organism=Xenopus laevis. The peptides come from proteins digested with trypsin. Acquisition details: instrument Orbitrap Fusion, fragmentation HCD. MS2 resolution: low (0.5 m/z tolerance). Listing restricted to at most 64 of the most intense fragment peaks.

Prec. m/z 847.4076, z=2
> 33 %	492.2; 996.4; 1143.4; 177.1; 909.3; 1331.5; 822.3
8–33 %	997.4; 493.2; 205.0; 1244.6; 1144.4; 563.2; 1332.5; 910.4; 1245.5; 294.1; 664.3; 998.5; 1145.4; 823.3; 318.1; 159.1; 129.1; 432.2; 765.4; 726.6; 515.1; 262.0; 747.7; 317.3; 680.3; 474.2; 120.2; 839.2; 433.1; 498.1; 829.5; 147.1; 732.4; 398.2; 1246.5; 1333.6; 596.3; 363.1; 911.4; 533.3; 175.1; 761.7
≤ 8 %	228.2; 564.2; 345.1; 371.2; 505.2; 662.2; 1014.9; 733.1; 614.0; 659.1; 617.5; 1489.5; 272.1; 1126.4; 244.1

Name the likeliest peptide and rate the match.
1. GFGTSTFSSGTTAPTFK	0.99

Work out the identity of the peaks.
147.1: y1+
294.1: y2+
492.2: y4+
563.2: y5+
664.3: y6+
765.4: y7+
822.3: y8+
909.3: y9+
996.4: y10+
1143.4: y11+
1244.6: y12+
1331.5: y13+
1489.5: y15+
205.0: b2+
262.0: b3+
363.1: b4+
474.2: y4-H2O+
1126.4: y11-NH3+
244.1: b3-H2O+
345.1: b4-H2O+
432.2: b5-H2O+
533.3: b6-H2O+
680.3: b7-H2O+
177.1: a2+
493.2: y4+ isotope
564.2: y5+ isotope
823.3: y8+ isotope
910.4: y9+ isotope
997.4: y10+ isotope
1144.4: y11+ isotope
1245.5: y12+ isotope
1332.5: y13+ isotope

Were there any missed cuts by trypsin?
No missed sites.

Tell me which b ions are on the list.
b2, b3 and b4.

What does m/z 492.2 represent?
m/z 492.2 is assigned as y4+, that is, the last 4 residues (PTFK), charge 1+.